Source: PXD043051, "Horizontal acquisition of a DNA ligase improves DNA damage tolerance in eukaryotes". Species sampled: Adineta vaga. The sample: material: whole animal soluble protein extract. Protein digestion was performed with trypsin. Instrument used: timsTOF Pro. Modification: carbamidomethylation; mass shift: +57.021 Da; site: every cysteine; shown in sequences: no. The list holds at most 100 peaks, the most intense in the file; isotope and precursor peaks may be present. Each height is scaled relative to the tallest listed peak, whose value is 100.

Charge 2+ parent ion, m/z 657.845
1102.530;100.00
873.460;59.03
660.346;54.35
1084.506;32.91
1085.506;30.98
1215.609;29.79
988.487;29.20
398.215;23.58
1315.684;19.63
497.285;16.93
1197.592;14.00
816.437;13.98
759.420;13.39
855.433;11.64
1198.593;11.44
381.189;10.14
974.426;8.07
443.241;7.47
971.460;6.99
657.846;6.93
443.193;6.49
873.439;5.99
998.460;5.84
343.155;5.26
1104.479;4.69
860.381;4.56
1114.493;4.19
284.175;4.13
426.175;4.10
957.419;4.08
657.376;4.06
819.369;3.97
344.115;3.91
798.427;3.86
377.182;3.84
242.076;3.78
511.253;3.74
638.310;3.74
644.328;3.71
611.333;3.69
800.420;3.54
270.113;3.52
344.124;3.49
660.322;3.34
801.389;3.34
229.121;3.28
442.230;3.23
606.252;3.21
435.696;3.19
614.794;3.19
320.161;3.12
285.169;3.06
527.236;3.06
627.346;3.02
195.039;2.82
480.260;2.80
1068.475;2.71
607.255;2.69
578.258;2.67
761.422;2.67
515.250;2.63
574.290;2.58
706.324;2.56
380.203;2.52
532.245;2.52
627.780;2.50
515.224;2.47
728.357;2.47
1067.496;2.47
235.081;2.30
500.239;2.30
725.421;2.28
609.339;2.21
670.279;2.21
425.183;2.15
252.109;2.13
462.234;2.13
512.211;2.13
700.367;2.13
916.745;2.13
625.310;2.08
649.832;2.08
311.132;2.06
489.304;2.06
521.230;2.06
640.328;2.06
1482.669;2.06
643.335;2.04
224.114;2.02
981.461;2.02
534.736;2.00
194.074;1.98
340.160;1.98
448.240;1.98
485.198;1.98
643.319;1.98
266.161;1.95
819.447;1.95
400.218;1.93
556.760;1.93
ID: VINDGGVYVNHK
Posterior probability: 99%
PTMs: none; Theoretical neutral mass: 1313.6728 Da; Cleavages seen: 10 of 11; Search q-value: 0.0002; Observed mass: 1313.675 Da; Order not fixed by the main ion series: H11-K12
Marked peaks:
224.114 → int(NH-CO)
252.109 → int(NH)
266.161 → y2-H2O
284.175 → y2
320.161 → int(GVY)
377.182 → int(YVN)
380.203 → y3-H2O
381.189 → y3-NH3
398.215 → y3
442.230 → b4
480.260 → y4-NH3
497.285 → y4
638.310 → b7-NH3
643.319 → y5-NH3
657.846 → prec(2+)
660.346 → y5
759.420 → y6
816.437 → y7
873.460 → y8
971.460 → y9-NH3
988.487 → y9
1102.530 → y10
1197.592 → y11-H2O
1198.593 → y11-H2O iso1
1215.609 → y11